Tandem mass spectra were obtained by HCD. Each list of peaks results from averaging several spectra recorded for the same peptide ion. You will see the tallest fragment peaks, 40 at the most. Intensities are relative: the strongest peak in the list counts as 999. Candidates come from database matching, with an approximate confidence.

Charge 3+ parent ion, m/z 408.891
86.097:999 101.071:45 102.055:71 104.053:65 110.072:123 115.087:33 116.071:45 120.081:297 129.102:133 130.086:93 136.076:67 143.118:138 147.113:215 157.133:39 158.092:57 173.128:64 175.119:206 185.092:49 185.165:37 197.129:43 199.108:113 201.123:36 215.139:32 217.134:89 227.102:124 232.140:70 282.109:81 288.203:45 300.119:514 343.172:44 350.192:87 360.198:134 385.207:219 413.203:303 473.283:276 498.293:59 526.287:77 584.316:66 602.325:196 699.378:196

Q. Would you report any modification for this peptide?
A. No.

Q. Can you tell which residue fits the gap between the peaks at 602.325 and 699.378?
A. They sit 97.053 apart, and that matches proline (P) (residue mass 97.053).

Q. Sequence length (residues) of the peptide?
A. The peptide is 11 residues long.

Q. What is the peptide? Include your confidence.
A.
1. PSDLIPELQGR (confidence 0.99)

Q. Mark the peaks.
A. 175.119 -> y1, 232.140 -> y2, 360.198 -> y3, 473.283 -> y4, 602.325 -> y5, 699.378 -> y6, 350.192 -> y6²⁺, 185.092 -> b2, 300.119 -> b3, 413.203 -> b4, 526.287 -> b5, 158.092 -> y1-NH3, 343.172 -> y3-NH3, 584.316 -> y5-H2O, 282.109 -> b3-H2O, 385.207 -> a4, 498.293 -> a5, 199.108 -> internal PE-CO, 227.102 -> internal PE, 86.097 -> immonium L/I, 101.071 -> immonium Q, 102.055 -> immonium E

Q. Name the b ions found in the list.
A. b2, b3, b4 and b5.

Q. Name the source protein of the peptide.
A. ATP-dependent protease ATPase subunit HslU (hslU, P0A6H5), residues 315 to 325.

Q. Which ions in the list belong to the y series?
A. y1, y2, y3, y4, y5 and y6.